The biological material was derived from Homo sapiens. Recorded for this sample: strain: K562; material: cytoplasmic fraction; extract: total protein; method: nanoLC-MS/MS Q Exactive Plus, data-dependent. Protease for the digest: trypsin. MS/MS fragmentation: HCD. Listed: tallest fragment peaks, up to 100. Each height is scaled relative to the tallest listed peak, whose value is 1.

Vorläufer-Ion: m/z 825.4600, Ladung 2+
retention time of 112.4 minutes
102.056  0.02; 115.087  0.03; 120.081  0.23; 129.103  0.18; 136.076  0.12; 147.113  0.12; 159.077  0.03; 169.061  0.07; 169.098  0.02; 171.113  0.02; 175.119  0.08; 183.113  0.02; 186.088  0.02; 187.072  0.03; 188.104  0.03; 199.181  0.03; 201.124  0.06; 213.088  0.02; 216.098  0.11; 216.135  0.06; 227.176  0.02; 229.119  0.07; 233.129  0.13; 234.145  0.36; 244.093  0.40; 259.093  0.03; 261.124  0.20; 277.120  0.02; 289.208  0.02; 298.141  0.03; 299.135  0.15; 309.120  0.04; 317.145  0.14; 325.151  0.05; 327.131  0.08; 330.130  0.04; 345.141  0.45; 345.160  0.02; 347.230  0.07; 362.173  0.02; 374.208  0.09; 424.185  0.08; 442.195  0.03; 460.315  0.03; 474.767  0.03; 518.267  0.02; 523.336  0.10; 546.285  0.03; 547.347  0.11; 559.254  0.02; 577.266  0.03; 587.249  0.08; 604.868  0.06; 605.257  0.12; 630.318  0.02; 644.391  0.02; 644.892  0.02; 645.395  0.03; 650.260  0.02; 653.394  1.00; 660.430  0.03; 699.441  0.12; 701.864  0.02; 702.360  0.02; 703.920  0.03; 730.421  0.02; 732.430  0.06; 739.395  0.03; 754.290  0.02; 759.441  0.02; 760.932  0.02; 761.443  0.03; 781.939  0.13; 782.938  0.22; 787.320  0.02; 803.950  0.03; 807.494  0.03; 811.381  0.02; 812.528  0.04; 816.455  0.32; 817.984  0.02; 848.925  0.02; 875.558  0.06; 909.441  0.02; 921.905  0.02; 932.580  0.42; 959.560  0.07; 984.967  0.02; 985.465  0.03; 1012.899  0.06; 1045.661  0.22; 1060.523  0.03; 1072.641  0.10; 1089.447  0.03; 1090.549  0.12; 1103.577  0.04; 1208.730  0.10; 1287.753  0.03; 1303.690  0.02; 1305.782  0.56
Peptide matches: {"[Acetyl]-SGGTPYIGSKISLISK": 0.99}
PTMs: acetylation on the N-terminus; Elemental formula: C74H124N18O24; Theoretical neutral mass: 1648.9036 Da; Precursor mass error: +1.1 ppm; Explained intensity: 73%; Source protein: Protein LSM14 homolog A (LSM14A, Q8ND56)
Labelled peaks:
102.056: a1
129.103: y1-18
136.076: imm Y
147.113: y1
159.077: a2
169.061: b2-18
171.113: internal IG
183.113: internal IS-18
187.072: b2
199.181: internal LI-28
201.124: internal IS
216.098: a3
216.135: y2-18
227.176: internal LI
233.129: internal PY-28
234.145: y2
244.093: b3
261.124: internal PY
317.145: a4
327.131: b4-18
345.141: b4
347.230: y3
362.173: internal TPY
374.208: internal PYI
424.185: b5-18
442.195: b5
460.315: y4
523.336: y10^2+
547.347: y5
577.266: a6
587.249: b6-18
604.868: y11^2+
605.257: b6
644.391: y12-18^2+
644.892: y12-18^2+ isotope
645.395: y12-18^2+ 2nd isotope
653.394: y12^2+
660.430: y6
703.920: y13^2+
732.430: y14^2+
760.932: y15^2+
816.455: parent-18^2+
875.558: y8
932.580: y9
1045.661: y10
1103.577: b11
1208.730: y11
1303.690: b13
1305.782: y12